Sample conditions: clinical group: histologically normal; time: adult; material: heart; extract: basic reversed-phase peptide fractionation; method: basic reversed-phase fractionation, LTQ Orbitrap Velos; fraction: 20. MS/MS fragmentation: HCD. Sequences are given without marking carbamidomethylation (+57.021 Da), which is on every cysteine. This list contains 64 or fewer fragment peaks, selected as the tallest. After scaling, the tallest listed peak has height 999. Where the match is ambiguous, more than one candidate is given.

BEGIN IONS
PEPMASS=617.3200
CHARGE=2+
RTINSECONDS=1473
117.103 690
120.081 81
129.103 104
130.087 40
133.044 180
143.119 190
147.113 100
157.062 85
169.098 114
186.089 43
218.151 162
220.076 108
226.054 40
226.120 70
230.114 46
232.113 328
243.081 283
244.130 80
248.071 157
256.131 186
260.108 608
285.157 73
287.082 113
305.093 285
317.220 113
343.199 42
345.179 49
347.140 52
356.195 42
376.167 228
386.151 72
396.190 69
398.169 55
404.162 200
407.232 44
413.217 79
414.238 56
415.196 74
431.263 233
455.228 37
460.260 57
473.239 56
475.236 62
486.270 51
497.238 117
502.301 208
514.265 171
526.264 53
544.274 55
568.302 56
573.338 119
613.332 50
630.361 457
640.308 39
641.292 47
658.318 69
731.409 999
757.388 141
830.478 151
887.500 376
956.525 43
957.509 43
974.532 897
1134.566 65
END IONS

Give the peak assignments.
y1-H2O+ = 129.103, y1-NH3+ = 130.087, Imm-C(cam) = 133.044, y1+ = 147.113, int. AN = 186.089, y2+ = 218.151, int. CS-CO = 220.076, int. SGV-H2O = 226.120, int. TGA = 230.114, a2+ = 232.113, int. SGV = 244.130, int. CS = 248.071, b2+ = 260.108, int. ANV = 285.157, int. CSG-H2O = 287.082, int. CSG = 305.093, y3+ = 317.220, int. SGVT = 345.179, b3+ = 347.140, int. AANV = 356.195, a4+ = 376.167, b4-H2O+ = 386.151, b4+ = 404.162, y9-NH3++ = 407.232, y4-NH3+ = 414.238, y4+ = 431.263, y5+ = 502.301, y6+ = 573.338, y7-NH3+ = 613.332, y7+ = 630.361, y8+ = 731.409, y9+ = 830.478, y10+ = 887.500, y11-H2O+ = 956.525, y11-NH3+ = 957.509, y11+ = 974.532, y12+ = 1134.566

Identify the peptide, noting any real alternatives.
VCSGVTGAANVAK 99%

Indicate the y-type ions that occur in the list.
y1, y2, y3, y4, y5, y6, y7, y8, y9, y10, y11 and y12.

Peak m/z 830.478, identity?
The peak at m/z 830.478 belongs to y9+, i.e. the last 9 residues (VTGAANVAK), charge 1+.

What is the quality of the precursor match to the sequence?
Using the theoretical m/z of 617.3164, one obtains an error of +5.8 ppm.

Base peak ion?
Identity of m/z 731.409: y8+ - the last 8 residues (TGAANVAK), charge 1+.